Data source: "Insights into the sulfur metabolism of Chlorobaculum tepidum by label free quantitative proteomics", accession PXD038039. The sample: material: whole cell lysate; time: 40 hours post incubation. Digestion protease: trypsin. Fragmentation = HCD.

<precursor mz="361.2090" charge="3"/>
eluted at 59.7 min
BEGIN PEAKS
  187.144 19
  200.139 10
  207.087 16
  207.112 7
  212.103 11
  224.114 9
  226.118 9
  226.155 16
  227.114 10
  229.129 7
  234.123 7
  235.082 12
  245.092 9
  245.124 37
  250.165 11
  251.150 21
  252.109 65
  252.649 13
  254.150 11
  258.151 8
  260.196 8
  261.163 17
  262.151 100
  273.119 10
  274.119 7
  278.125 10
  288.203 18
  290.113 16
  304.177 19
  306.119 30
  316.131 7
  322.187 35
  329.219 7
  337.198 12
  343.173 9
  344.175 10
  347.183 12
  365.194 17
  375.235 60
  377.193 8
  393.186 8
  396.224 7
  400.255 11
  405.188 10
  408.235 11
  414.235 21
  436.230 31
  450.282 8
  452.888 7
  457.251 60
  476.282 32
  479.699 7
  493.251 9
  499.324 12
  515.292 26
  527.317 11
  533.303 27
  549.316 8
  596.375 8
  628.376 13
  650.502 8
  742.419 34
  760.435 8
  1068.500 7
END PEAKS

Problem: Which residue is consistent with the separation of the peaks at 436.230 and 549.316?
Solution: A difference of 113.086 is observed; it matches leucine or isoleucine (L/I), residue mass 113.084.

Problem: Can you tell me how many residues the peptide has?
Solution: A total of 10 residues.

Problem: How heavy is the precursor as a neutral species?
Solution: Neutral mass: 1080.605 Da; formula: (m/z − 1.00728) × 3.

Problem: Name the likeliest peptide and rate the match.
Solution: AIHNIGTISR
Probability correct: 0.99
Competing matches: none in contention

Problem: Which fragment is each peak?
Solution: 262.151 = y2, 375.235 = y3, 476.282 = y4, 533.303 = y5, 760.435 = y7, 254.150 = y7^3+, 322.187 = b3, 436.230 = b4, 549.316 = b5, 245.124 = y2-NH3, 515.292 = y5-H2O, 258.151 = y5-H2O^2+, 628.376 = y6-H2O, 742.419 = y7-H2O, 304.177 = b3-H2O, 408.235 = a4, 365.194 = int IHN